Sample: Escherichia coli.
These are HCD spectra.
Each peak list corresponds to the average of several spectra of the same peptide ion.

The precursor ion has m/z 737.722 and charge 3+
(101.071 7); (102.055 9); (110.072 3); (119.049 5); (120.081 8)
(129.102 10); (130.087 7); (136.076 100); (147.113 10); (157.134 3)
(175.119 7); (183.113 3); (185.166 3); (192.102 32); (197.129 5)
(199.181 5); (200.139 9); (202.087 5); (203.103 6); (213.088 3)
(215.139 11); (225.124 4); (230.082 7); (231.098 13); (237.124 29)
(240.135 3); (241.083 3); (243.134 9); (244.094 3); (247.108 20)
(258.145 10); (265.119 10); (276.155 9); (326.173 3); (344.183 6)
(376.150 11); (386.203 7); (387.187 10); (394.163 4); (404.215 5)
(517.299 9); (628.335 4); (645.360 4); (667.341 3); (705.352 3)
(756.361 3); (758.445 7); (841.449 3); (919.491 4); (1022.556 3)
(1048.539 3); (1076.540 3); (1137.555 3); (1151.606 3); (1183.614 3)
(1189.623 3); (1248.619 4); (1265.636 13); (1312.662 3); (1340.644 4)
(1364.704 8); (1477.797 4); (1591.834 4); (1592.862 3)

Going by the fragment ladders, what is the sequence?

The precursor is at m/z 737.722, its charge is 3+, and its neutral mass is 2210.144 Da.

The y series goes from the C-terminus, and its starting value is water plus a proton (19.018):
y1 147.113: +128.095 = K
y2 276.155: +129.042 = E
y3 404.215: +128.060 = Q
y4 517.299: +113.084 = L/I
y5 645.360: +128.061 = Q
y6 758.445: +113.085 = L/I
y8 1022.556: +264.111 = perhaps T + Y (order unknown)
y9 1151.606: +129.050 = E
y10 1265.636: +114.030 = N
y11 1364.704: +99.068 = V
y12 1477.797: +113.093 = L/I
y13 1591.834: +114.037 = N
Step from the final y ion to the whole peptide (MH+): 619.32 = an open gap

The b series goes from the N-terminus, and its starting value is a proton (1.007):
b2 265.119: +264.112 = perhaps T + Y (order unknown)
b3 394.163: +129.044 = E
b? 1189.623: +795.460 = an open gap
b? 1340.644: +151.021 = E(+21.98)

From b 394.163, y 1591.834 and the neutral mass: 226.16 = possibly L/I + L/I
From b 1340.644, y 758.445 and the neutral mass: 113.07 = L/I

Result: <264.112>E<226.16>NLVNEE(+21.98)LLQLQEK, incomplete where a mass is shown. Each L may be isoleucine.

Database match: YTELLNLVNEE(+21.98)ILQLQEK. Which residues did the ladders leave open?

- YT: calculated 264.111, observed 264.112
- LL: calculated 226.168, observed 226.16
Calculated mass 2210.145 Da; observed 2210.144 Da.

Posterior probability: 0.99
Peak annotations:
Q immonium	101.071
E immonium	102.055
y1-H2O	129.102
y1-NH3	130.087
Y immonium	136.076
y1	147.113
TE-CO internal	203.103
TE-H2O internal	213.088
EL-CO internal	215.139
EL-H2O internal	225.124
TE internal	231.098
a2	237.124
EL internal	243.134
NE internal	244.094
b2-H2O	247.108
y2-H2O	258.145
b2	265.119
y2	276.155
TEL-H2O internal	326.173
TEL internal	344.183
b3-H2O	376.150
y3-H2O	386.203
y3-NH3	387.187
b3	394.163
y3	404.215
y4	517.299
y5-NH3	628.335
y5	645.360
y6	758.445
y8	1022.556
y9	1151.606
b10	1189.623
y10-NH3	1248.619
y10	1265.636
a11	1312.662
b11	1340.644
y11	1364.704
y12	1477.797
y13	1591.834
y13 13C	1592.862